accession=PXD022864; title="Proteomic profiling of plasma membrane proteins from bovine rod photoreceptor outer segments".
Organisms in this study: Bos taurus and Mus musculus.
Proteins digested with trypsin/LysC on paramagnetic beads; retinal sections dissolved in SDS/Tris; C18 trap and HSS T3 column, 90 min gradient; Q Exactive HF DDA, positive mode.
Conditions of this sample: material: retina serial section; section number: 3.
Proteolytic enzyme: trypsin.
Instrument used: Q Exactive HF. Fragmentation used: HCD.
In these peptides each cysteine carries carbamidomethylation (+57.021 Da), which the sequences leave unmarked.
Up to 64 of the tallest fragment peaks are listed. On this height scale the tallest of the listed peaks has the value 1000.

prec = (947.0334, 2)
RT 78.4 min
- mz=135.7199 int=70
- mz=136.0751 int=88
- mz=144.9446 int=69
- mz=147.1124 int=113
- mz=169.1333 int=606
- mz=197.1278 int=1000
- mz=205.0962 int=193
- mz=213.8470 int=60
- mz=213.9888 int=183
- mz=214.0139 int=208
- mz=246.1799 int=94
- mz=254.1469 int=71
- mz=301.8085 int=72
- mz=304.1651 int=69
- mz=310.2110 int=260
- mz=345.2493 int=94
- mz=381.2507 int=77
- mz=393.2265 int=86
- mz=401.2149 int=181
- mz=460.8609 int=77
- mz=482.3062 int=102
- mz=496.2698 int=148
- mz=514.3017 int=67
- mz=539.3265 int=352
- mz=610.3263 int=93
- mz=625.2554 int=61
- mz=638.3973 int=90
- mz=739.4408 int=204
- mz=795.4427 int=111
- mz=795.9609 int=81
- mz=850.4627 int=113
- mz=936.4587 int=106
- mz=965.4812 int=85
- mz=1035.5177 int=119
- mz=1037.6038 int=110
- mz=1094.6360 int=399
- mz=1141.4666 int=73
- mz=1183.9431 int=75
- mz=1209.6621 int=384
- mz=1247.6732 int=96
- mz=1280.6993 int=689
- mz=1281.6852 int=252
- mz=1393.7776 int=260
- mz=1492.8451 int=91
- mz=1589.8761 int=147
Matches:
1. FGVPVIADGGIQTVGHVVK - near certain, 99%
PTMs: none
Chemical formula: C87H141N23O24
Monoisotopic mass: 1892.0520 Da
Intensity explained: 73%
Bond coverage: 15 of 18
Precursor neutral mass: 1892.052 Da
Labelled peaks:
147.1124 y1
169.1333 internal VP-28
197.1278 internal VP
205.0962 b2
246.1799 y2
254.1469 internal GVP
304.1651 b3
310.2110 internal PVI
345.2493 y3
381.2507 internal PVIA
401.2149 b4
482.3062 y4
539.3265 y5
638.3973 y6
739.4408 y7
795.4427 y16(2+)
850.4627 y8-17
1037.6038 y10
1094.6360 y11
1209.6621 y12
1280.6993 y13
1393.7776 y14
1492.8451 y15
1589.8761 y16